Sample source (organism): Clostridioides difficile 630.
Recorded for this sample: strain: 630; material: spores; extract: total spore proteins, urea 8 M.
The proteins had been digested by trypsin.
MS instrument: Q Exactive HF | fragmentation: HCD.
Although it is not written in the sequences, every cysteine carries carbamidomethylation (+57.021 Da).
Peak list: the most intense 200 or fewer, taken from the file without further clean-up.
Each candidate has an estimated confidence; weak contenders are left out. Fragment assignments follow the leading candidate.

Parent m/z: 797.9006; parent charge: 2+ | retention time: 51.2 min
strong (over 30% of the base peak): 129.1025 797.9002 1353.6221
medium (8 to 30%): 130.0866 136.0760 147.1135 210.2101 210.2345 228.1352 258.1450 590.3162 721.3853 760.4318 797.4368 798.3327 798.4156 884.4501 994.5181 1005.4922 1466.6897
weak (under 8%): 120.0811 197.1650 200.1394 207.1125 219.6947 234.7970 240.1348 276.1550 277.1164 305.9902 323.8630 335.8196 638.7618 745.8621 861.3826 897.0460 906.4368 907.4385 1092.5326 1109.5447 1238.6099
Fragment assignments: 120.08 imm F, 129.10 y1-H2O, 130.09 y1-NH3, 147.11 y1, 258.15 y2-H2O, 276.16 y2, 590.32 y5, 760.43 y7, 797.90 precursor^2, 906.44 b8, 994.52 y9, 1005.49 b9, 1092.53 b10, 1109.54 y10, 1238.61 y11, 1353.62 y12, 1466.69 y13
Suggested sequence: KIDEDSFAVSNLEK, near certain, 99%
Elemental formula: C69H111N17O26; Monoisotopic mass: 1593.7886 Da; Bond coverage: 11 of 13; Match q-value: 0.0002; Protein: Nuclease SbcCD subunit C (sbcC, Q18AP3); Species: Clostridioides difficile; Measured neutral mass: 1593.787 Da; Stretches of unproven order: S6-F7, N11-L12